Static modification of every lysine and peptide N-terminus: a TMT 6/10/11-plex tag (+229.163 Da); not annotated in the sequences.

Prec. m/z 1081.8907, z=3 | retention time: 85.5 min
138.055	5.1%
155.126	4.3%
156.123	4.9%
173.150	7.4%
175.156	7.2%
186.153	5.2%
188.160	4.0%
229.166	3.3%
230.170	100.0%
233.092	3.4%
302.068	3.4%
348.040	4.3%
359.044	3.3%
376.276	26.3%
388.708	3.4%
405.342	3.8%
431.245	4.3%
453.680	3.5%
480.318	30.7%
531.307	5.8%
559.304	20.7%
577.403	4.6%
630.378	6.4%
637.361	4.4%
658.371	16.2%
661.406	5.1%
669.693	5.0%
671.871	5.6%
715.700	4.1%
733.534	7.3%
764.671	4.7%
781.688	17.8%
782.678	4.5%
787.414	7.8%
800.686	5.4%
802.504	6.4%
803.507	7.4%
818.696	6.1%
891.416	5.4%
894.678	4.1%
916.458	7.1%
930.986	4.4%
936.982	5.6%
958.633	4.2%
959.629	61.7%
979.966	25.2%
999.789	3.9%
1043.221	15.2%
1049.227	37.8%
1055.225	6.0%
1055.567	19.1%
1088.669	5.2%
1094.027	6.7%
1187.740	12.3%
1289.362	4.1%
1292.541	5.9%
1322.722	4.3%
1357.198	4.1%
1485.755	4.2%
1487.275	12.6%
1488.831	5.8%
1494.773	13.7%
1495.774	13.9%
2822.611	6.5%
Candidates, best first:
1. SNQVEEKS[+79.9663]EGEGEDVEPEKK | confident
Mods: phosphorylation on S8
Calculated mass: 3242.6367 Da
Precursor error: +4.2 ppm
Backbone bonds with an ion: 12 of 19
Neutral mass: 3242.650 Da
Order not shown by the fragments: S1-N2, S8-E11, G12-D14, P17-E18
Peak annotations: tag ion 230.170, y1+ 376.276, b2+ 431.245, y4++ 480.318, a3+ 531.307, b3+ 559.304, a4+ 630.378, b7++ 637.361, b4+ 658.371, b8-H3PO4++ 671.871, y2+ 733.534, b5+ 787.414, b6+ 916.458, y13-H3PO4++ 936.982, y4+ 959.629, b14-H3PO4++ 979.966, precursor-H3PO4+++ 1049.227, y5+ 1088.669, b16-H3PO4++ 1094.027, y6+ 1187.740, y9+ 1488.831

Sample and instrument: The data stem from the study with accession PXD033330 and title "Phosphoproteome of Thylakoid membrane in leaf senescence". The analysed material came from Arabidopsis thaliana. The sample: material: leaf thylakoid membrane; extract: phosphopeptides (Fe3+-NTA IMAC enrichment); fraction: 03. The enzyme used for digestion was trypsin. Instrument = Q Exactive.